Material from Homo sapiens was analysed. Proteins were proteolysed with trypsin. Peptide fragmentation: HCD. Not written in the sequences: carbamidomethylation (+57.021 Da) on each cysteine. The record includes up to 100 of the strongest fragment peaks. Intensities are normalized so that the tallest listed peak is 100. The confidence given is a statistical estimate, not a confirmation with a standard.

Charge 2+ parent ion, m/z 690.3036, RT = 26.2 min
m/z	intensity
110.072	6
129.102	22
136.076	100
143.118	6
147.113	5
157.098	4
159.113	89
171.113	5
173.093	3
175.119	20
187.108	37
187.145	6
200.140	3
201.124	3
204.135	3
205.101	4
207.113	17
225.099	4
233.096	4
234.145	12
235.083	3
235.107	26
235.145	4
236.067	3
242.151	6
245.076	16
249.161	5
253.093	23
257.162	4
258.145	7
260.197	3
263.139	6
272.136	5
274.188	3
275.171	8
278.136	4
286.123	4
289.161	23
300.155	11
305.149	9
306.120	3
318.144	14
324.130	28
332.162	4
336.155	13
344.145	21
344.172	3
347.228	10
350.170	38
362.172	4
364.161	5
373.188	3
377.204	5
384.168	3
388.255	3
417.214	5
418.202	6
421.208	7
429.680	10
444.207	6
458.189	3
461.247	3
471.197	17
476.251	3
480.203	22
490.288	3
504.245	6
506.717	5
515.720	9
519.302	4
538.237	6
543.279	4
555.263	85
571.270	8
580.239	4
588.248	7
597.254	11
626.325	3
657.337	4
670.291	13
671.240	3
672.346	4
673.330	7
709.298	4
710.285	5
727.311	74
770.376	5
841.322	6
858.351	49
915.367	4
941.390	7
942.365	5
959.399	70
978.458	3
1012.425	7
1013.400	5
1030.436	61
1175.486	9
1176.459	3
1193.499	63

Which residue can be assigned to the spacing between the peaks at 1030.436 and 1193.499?
They sit 163.063 apart, and that matches tyrosine (Y) (residue mass 163.063).

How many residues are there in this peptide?
Peptide length = 12 residues.

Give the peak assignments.
m/z 110.072: imm H
m/z 136.076: imm Y
m/z 159.113: a2+
m/z 173.093: internal AT
m/z 175.119: y1+
m/z 187.108: b2+
m/z 205.101: internal TM-CO
m/z 207.113: internal YA-CO
m/z 225.099: internal DH-CO
m/z 233.096: internal TM
m/z 235.107: internal YA
m/z 235.145: internal VY-CO
m/z 253.093: internal DH
m/z 263.139: internal VY
m/z 272.136: y2-NH3+
m/z 289.161: y2+
m/z 318.144: internal YAT-H2O
m/z 332.162: b3-H2O+
m/z 336.155: internal YAT
m/z 350.170: b3+
m/z 364.161: y6++
m/z 418.202: y3+
m/z 421.208: b4+
m/z 429.680: y7++
m/z 471.197: y8-H2O++
m/z 480.203: y8++
m/z 504.245: b5-H2O+
m/z 506.717: y9-H2O++
m/z 515.720: y9++
m/z 538.237: y4-NH3+
m/z 555.263: y4+
m/z 588.248: y10-H2O++
m/z 597.254: y10++
m/z 670.291: y5+
m/z 709.298: y6-H2O+
m/z 710.285: y6-NH3+
m/z 727.311: y6+
m/z 841.322: y7-NH3+
m/z 858.351: y7+
m/z 941.390: y8-H2O+
m/z 942.365: y8-NH3+
m/z 959.399: y8+
m/z 1012.425: y9-H2O+
m/z 1013.400: y9-NH3+
m/z 1030.436: y9+
m/z 1175.486: y10-H2O+
m/z 1193.499: y10+

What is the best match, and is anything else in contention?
{"SVYATMGDHENR": "firm"}

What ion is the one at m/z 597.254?
That's y10++ at m/z 597.254, in other words the last 10 residues (YATMGDHENR), charge 2+.

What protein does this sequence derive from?
Msx2-interacting protein (SPEN, Q96T58), residues 1906 to 1917.

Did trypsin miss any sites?
No.

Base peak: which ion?
The signal at m/z 136.076 corresponds to imm Y, namely the immonium ion of tyrosine.